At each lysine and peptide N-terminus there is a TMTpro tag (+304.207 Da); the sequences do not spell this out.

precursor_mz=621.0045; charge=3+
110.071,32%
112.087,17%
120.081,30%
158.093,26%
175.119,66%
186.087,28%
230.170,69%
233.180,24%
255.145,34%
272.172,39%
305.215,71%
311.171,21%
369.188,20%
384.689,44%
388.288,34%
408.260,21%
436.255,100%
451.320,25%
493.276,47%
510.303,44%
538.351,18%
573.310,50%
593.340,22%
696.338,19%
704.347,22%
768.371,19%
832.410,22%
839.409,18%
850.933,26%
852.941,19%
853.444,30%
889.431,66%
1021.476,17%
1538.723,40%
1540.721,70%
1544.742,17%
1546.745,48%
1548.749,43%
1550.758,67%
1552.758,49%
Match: MMEEAKFNPR [0.90]
PTMs: only the fixed ones | Calculated monoisotopic mass: 1859.9883 Da | Mass error: +1.8 ppm | Bond coverage: 4 of 9 | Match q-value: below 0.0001 | Protein match: Transcription elongation regulator 1 (TCERG1, O14776) | Species: Homo sapiens
Peaks accounted for:
110.071,32% ?
112.087,17% immonium R-NH3
120.081,30% immonium F
158.093,26% y1-NH3
175.119,66% y1
186.087,28% ?
230.170,69% ?
233.180,24% ?
255.145,34% y2-NH3
272.172,39% y2
305.215,71% cleaved tag
311.171,21% ?
369.188,20% y3-NH3
384.689,44% ?
388.288,34% ?
408.260,21% a1
436.255,100% b1
451.320,25% ?
493.276,47% ?
510.303,44% y6-NH3^2
538.351,18% ?
573.310,50% ?
593.340,22% ?
696.338,19% b3
704.347,22% ?
768.371,19% ?
832.410,22% ?
839.409,18% ?
850.933,26% ?
852.941,19% ?
853.444,30% ?
889.431,66% ?
1021.476,17% ?
1538.723,40% ?
1540.721,70% ?
1544.742,17% ?
1546.745,48% ?
1548.749,43% ?
1550.758,67% ?
1552.758,49% ?

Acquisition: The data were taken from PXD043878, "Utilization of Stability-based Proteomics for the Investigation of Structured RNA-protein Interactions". Sample origin: Homo sapiens. Proteins were digested with trypsin. Instrument = Orbitrap Exploris 480; fragmentation = HCD.